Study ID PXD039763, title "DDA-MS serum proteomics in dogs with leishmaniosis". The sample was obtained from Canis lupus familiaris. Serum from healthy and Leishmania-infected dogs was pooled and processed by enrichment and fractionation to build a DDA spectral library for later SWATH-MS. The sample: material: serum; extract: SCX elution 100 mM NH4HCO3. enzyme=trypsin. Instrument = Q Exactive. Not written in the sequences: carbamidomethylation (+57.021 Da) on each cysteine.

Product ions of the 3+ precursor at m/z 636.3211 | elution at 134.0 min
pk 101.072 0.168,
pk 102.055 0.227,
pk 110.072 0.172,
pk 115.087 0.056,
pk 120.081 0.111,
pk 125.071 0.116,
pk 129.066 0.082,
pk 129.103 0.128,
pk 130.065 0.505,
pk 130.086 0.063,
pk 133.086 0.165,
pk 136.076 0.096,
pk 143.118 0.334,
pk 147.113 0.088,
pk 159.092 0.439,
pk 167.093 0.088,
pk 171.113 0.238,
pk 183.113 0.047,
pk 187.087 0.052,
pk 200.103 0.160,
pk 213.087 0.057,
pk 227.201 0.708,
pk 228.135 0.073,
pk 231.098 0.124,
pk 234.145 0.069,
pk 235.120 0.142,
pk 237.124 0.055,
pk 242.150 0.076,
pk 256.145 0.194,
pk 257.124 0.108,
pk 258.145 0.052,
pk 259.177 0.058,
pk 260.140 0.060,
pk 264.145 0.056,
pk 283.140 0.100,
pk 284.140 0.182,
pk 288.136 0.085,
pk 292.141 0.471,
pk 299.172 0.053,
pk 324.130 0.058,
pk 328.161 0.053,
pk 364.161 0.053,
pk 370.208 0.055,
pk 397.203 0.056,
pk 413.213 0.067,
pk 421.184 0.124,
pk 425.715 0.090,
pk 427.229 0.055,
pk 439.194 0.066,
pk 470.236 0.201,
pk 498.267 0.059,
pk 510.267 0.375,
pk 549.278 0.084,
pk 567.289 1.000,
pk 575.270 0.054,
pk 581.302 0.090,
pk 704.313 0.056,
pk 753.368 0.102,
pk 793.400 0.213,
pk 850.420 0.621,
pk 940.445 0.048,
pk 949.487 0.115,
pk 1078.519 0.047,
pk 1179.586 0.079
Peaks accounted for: -
Candidates, best first: unidentified
Precursor neutral mass: 1905.941 Da